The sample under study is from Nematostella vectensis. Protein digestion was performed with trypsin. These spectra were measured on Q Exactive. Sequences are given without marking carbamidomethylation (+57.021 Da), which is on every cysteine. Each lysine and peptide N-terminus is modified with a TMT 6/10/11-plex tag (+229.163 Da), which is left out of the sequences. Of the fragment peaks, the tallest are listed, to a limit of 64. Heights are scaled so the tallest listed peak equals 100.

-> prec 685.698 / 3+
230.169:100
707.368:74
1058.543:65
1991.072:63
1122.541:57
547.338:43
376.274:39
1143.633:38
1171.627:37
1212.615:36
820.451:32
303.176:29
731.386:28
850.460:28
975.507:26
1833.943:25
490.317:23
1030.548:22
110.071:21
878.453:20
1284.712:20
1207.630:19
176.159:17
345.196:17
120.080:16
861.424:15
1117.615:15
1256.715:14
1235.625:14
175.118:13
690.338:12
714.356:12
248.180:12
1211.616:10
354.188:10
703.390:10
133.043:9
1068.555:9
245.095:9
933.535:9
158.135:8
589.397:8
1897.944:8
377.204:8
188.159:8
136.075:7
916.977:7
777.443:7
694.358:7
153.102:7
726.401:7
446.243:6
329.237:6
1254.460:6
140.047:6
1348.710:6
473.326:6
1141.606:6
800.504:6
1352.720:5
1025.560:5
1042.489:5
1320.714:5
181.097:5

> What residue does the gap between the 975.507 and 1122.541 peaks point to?
A residue mass of 147.035, that of methionine (M) with oxidation, matches the observed gap of 147.034.

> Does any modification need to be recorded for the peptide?
Yes. What should be reported: oxidation on M7.

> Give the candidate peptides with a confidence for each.
DRTEFPM(+15.99)IICGNK (prob. 98%)

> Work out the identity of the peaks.
120.08 = F immonium, 133.04 = C(cam) immonium, 230.17 = intact tag, 345.20 = b1, 354.19 = y4 2+, 376.27 = y1, 490.32 = y2, 547.34 = y3, 690.34 = y4-NH3, 703.39 = a4, 707.37 = y4, 714.36 = b4-NH3, 731.39 = b4, 820.45 = y5, 850.46 = a5, 861.42 = b5-NH3, 878.45 = b5, 933.54 = y6, 975.51 = b6, 1058.54 = b7-CH4SO, 1122.54 = b7, 1171.63 = b8-CH4SO, 1207.63 = a8, 1235.63 = b8, 1284.71 = b9-CH4SO, 1320.71 = a9, 1348.71 = b9

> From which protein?
Small monomeric GTPase (NEMVEDRAFT_v1g187679, A7SAS1), residues 113 to 125.